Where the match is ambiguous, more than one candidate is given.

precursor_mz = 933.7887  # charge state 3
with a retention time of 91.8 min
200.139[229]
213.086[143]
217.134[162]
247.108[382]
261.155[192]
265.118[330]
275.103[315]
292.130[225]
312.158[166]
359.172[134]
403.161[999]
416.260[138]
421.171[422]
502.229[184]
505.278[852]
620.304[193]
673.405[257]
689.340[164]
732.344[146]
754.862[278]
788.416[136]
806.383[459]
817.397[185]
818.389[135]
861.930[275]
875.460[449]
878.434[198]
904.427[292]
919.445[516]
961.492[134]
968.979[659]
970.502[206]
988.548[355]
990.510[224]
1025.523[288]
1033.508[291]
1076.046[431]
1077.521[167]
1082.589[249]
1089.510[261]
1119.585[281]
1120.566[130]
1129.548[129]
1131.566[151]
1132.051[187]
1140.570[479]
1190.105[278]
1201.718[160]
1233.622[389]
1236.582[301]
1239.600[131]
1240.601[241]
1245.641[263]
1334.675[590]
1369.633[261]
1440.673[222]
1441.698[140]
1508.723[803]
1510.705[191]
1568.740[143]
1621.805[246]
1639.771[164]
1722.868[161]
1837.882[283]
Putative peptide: EYQVETIVDTLC[+71.0371]TNMLSDKEQLR - 0.90
Mods: propionamide on C12; Molecular formula: C118H195N31O43S2; Explained intensity: 57%; Bonds covered: 17 of 22; Taxon: Homo sapiens
Fragment assignments: 265.12 is a(2); 275.10 is b(2)-H2O; 292.13 is int. YQ; 403.16 is b(3)-H2O; 416.26 is y(3); 421.17 is b(3); 502.23 is b(4)-H2O; 673.41 is y(5); 754.86 is y(12)^2; 788.42 is y(6); 861.93 is y(14)^2; 875.46 is y(7); 919.45 is y(15)^2; 968.98 is y(16)^2; 988.55 is y(8); 1025.52 is y(17)^2; 1076.05 is y(18)^2; 1077.52 is b(9); 1119.59 is y(9); 1131.57 is y(19)-H2O^2; 1132.05 is y(19)-NH3^2; 1140.57 is y(19)^2; 1190.11 is y(20)^2; 1233.62 is y(10); 1334.68 is y(11); 1508.72 is y(12); 1621.81 is y(13); 1722.87 is y(14); 1837.88 is y(15)

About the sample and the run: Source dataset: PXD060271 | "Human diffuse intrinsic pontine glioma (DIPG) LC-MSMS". The biological material was derived from Homo sapiens. Sample details: material: cells; extract: anti-Flag immunoprecipitation. The digesting enzyme was trypsin. Mass spectrometer Q Exactive HF, fragmentation HCD.